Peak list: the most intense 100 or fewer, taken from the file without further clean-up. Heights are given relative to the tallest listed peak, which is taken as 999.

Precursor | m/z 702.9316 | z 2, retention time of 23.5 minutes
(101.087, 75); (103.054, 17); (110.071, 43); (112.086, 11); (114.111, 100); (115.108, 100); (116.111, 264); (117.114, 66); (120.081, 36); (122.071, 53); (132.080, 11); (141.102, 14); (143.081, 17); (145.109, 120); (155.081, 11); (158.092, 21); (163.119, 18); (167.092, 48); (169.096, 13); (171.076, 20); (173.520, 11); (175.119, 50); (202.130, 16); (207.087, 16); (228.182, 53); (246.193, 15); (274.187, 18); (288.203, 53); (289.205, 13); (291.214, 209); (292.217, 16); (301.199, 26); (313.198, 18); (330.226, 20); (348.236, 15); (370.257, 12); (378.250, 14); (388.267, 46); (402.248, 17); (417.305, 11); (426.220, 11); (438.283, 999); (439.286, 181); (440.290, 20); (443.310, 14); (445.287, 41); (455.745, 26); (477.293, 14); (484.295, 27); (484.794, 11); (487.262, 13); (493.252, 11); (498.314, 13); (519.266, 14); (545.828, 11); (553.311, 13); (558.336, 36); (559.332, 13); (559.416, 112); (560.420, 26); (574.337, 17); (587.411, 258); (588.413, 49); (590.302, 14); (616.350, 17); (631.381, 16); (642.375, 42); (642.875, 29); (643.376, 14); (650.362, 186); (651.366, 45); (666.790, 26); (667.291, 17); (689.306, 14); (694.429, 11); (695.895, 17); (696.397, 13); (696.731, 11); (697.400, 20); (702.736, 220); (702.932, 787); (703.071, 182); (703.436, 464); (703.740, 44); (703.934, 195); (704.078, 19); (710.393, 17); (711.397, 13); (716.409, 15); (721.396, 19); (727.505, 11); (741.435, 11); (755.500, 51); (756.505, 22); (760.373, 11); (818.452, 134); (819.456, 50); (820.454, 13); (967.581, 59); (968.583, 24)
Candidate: [iTRAQ4plex]-IGK[iTRAQ4plex]PAPDFK[iTRAQ4plex]
Confidence: 0.99
Modifications: an iTRAQ 4-plex tag on the N-terminus, an iTRAQ 4-plex tag on K3 and an iTRAQ 4-plex tag on K9
Formula: C58[13C]9H109N14[15N]3O15
Theoretical neutral mass: 1403.8502 Da
Mass error: -1.1 ppm
Backbone bonds with an ion: 8 of 8
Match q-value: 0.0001
Precursor neutral mass: 1403.849 Da
Identified fragments: 114.111 reporter; 115.108 reporter; 116.111 reporter; 117.114 reporter; 120.081 immonium F; 141.102 internal PA-CO; 145.109 intact tag; 169.096 internal PA; 274.187 y1-NH3; 291.214 y1; 292.217 y1 iso1; 330.226 internal GK[iTRAQ4plex]; 370.257 internal K[iTRAQ4plex]P; 378.250 b5 2+; 438.283 y2; 439.286 y2 iso1; 440.290 y2 iso2; 484.295 b7 2+; 484.794 b7 2+ iso1; 498.314 internal GK[iTRAQ4plex]PA; 545.828 y7 2+; 553.311 y3; 559.416 a3; 560.420 a3 iso1; 574.337 y8 2+; 587.411 b3; 588.413 b3 iso1; 650.362 y4; 651.366 y4 iso1; 702.932 p 2+; 703.436 p 2+ iso1; 703.934 p 2+ iso2; 721.396 y5; 727.505 a5; 755.500 b5; 756.505 b5 iso1; 818.452 y6; 819.456 y6 iso1; 820.454 y6 iso2; 967.581 b7; 968.583 b7 iso1

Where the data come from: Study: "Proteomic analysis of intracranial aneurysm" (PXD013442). The sample derives from Homo sapiens. Experimental condition: material: brain vessel tissue; groups in itraq mix: control and three intracranial aneurysm subgroups (pooled). The digest was prepared with trypsin. Instrument and fragmentation method: LTQ Orbitrap, HCD.